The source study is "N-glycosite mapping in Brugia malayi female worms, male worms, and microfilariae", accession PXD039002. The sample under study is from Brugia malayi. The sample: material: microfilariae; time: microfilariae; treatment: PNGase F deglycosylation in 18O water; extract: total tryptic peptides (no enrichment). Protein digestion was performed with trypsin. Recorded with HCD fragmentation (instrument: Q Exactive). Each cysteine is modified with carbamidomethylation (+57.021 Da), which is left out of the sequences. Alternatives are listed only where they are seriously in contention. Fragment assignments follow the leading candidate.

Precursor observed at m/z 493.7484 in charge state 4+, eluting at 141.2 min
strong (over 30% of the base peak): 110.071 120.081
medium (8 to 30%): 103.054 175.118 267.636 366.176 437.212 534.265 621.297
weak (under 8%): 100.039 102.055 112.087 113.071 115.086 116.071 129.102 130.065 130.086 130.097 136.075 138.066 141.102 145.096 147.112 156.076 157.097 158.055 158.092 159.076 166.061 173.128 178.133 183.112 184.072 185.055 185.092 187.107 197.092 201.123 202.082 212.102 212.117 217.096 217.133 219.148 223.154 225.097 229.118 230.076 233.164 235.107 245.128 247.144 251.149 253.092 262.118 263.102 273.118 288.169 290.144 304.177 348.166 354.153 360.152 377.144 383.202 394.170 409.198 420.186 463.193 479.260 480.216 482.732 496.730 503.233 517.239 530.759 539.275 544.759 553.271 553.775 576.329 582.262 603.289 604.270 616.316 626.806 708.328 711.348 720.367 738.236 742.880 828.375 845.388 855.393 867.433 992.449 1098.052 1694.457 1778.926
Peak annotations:
m/z 120.081: imm. F
m/z 110.071: imm. H
m/z 175.118: y1+
m/z 534.265: y4+
m/z 621.297: y5+
m/z 437.212: y3+
m/z 267.636: y4++
m/z 366.176: int. DIH
m/z 251.149: int. IH
m/z 720.367: y6+
m/z 867.433: y7+
m/z 217.133: int. PF-CO
m/z 496.730: b8++
m/z 517.239: y4-NH3+
m/z 158.092: y1-NH3+
m/z 290.144: y2+
m/z 377.144: b3+
m/z 273.118: y2-NH3+
m/z 992.449: b8+
m/z 157.097: int. SP-CO
m/z 262.118: b2+
m/z 223.154: int. IH-CO
m/z 112.087: imm. R-NH3
m/z 219.148: int. FV-CO
m/z 185.092: int. SP
m/z 253.092: int. DH
m/z 553.775: b9++ isotope
m/z 479.260: int. DIHL
m/z 263.102: int. FD
m/z 553.271: b9++
m/z 855.393: b7+
m/z 626.806: b10++
m/z 201.123: int. DI-CO
m/z 245.128: int. PF
m/z 225.097: int. DH-CO
m/z 503.233: int. HLDH
m/z 247.144: int. FV
m/z 360.152: int. PFD
m/z 187.107: int. VS
m/z 604.270: y5-NH3+
m/z 603.289: y5-H2O+
m/z 480.216: int. NDIH
m/z 230.076: int. ND
m/z 202.082: int. ND-CO
m/z 420.186: y3-NH3+
m/z 711.348: b12-NH3++
m/z 235.107: int. FD-CO
m/z 544.759: b9-NH3++
m/z 229.118: int. DI
Peptide: FNDIHLDHIFVSPFDR
Estimated confidence: firm
Formula: C92H130N24O25; Precursor error: +0.3 ppm; Intensity explained: 77%; Cleavages seen: 11 of 15; From protein: Phosphoglycerate mutase family protein (Bm6322, A0A4E9FJB8); Residues: 53-68; Measured neutral mass: 1970.964 Da; Stretches of unproven order: F1-N2, I4-D7